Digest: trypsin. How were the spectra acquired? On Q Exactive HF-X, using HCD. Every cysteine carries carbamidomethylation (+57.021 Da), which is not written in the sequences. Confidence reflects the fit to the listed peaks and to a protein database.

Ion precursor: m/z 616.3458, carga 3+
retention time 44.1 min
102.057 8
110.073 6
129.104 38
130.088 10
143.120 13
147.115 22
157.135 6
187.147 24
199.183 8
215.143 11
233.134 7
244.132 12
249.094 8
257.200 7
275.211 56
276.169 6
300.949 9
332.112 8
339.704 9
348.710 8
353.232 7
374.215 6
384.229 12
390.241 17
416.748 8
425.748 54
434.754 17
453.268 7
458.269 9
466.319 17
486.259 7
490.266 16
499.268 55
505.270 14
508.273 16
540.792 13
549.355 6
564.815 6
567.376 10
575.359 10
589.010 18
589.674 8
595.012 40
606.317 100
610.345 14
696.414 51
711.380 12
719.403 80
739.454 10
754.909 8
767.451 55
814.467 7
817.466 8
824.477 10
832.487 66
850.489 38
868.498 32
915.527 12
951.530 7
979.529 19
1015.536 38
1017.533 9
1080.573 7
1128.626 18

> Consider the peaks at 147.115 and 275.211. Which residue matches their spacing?
Gap: 128.096 | Match: lysine (K) | Residue mass: 128.095

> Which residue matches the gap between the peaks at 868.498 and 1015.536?
Measured gap 147.038 versus residue mass 147.035: a match to methionine (M) with oxidation.

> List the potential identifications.
RPVITEATM[Oxidation]LITDDKK (prob. 0.99)

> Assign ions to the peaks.
* 147.12 = y1
* 275.21 = y2
* 390.24 = y3
* 505.27 = y4
* 606.32 = y5
* 719.40 = y6
* 832.49 = y7
* 416.75 = y7++
* 979.53 = y8
* 490.27 = y8++
* 1080.57 = y9
* 540.79 = y9++
* 353.23 = b3
* 466.32 = b4
* 696.41 = b6
* 348.71 = b6++
* 767.45 = b7
* 384.23 = b7++
* 868.50 = b8
* 434.75 = b8++
* 1015.54 = b9
* 508.27 = b9++
* 1128.63 = b10
* 564.82 = b10++
* 129.10 = y1-H2O
* 130.09 = y1-NH3
* 257.20 = y2-H2O
* 244.13 = y4-H2O++
* 915.53 = y8-CH4SO
* 458.27 = y8-CH4SO++
* 549.36 = b5-H2O
* 339.70 = b6-H2O++
* 850.49 = b8-H2O
* 425.75 = b8-H2O++
* 499.27 = b9-H2O++
* 739.45 = a7
* 595.01 = precursor-CH4SO+++
* 610.35 = precursor-H2O+++
* 187.15 = internal IT-CO
* 215.14 = internal IT
* 249.09 = internal TM[Oxidation]
* 332.11 = internal TDD
* 374.22 = internal M[Oxidation]LI
* 102.06 = E immonium

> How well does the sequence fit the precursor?
m/z (calc) = 616.3363; error = +15.5 ppm.

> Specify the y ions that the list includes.
y1, y2, y3, y4, y5, y6, y7, y8 and y9.

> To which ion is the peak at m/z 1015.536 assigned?
That's b9 at m/z 1015.536, in other words the first 9 residues (RPVITEATM), charge 1+.